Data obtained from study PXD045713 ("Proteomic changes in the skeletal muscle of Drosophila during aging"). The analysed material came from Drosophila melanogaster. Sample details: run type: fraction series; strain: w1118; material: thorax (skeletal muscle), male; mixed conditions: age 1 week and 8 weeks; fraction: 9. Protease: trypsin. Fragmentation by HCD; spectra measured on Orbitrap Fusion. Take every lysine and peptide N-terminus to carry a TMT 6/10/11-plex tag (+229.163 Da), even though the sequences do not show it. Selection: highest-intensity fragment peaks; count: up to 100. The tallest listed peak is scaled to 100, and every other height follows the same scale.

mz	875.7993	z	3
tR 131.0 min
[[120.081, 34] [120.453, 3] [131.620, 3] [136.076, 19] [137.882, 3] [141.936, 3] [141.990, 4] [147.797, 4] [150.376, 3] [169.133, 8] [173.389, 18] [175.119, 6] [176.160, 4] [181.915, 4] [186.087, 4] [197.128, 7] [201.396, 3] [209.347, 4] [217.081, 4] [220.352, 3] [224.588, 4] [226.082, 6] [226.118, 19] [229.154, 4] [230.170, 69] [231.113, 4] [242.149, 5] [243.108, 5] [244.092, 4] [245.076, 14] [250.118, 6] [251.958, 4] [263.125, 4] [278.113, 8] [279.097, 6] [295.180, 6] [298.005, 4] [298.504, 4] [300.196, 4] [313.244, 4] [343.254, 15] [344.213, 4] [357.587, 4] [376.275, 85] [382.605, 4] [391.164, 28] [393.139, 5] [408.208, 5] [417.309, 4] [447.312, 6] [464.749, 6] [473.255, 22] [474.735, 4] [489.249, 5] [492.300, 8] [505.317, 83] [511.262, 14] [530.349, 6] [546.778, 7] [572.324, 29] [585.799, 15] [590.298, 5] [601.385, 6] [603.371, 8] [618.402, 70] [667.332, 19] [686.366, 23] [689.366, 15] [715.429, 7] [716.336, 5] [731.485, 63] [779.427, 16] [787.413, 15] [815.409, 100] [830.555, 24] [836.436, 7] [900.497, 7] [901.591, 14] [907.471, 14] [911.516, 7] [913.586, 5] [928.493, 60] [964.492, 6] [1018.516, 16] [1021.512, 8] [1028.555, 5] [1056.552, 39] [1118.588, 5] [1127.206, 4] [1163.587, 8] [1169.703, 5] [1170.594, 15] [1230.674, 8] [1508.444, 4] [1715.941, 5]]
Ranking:
1. NEVNELQNYDEFAVLLEK	secure
Monoisotopic mass: 2624.3739 Da | Precursor mass error: +0.8 ppm | Taxon: Drosophila melanogaster | Neutral mass: 2624.376 Da | Order taken from the database: Y9-F12
Peak annotations: b5 (815.409); y1 (376.275); y2 (505.317); y3 (618.402); cleaved tag (230.170); y4 (731.485); b6 (928.493); b7 (1056.552); imm F (120.081); b3 (572.324); y5 (830.555); b4 (686.366); b2 (473.255); imm Y (136.076); b8 (1170.594); a5 (787.413); y6 (901.591); int. DE (245.076); int. NY (278.113); a6 (900.497); int. NE-H2O (226.082); int. YD (279.097); int. NY-CO (250.118); int. NYD (393.139); int. LQ (242.149); a7 (1028.555); int. QN (243.108); int. NE (244.092); b1 (344.213); int. DE-CO (217.081)